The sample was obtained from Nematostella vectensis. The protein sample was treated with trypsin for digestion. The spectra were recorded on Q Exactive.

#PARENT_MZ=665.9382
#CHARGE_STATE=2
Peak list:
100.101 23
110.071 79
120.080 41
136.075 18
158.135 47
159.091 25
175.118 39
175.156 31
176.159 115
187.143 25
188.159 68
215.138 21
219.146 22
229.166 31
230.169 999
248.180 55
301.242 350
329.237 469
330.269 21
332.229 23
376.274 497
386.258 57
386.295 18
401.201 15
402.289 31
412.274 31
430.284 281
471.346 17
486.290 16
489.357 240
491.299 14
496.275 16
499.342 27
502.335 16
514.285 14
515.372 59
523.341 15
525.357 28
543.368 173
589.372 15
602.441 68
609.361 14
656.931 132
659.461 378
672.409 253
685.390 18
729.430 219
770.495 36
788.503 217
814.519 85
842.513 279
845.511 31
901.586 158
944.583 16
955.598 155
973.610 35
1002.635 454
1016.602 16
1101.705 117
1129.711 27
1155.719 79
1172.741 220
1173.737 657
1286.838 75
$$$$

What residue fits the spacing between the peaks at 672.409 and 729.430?
The gap amounts to 57.021; the matching residue is glycine (G) at residue mass 57.021.

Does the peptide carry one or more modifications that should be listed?
Yes. Present: a TMT 6/10/11-plex tag on the N-terminus and a TMT 6/10/11-plex tag on K8.

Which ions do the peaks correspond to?
376.27: y1
489.36: y2
602.44: y3
659.46: y4
788.50: y5
901.59: y6
1002.64: y7
329.24: b1
430.28: b2
543.37: b3
672.41: b4
729.43: b5
842.51: b6
955.60: b7
471.35: y2-H2O
770.50: y5-H2O
412.27: b2-H2O
525.36: b3-H2O
301.24: a1
402.29: a2
515.37: a3
814.52: a6
656.93: precursor-H2O++
187.14: internal TL-CO
215.14: internal TL
401.20: internal TLEG
230.17: cleaved tag

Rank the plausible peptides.
(+229.16)-VTLEGLLK(+229.16) (confidence 99%)

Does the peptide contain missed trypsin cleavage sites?
No, none.

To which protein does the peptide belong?
Cacna2d1 (A0A6M5KB44), residues 994 to 1001 (shared; other genes: 2).

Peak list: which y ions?
y1, y2, y3, y4, y5, y6 and y7.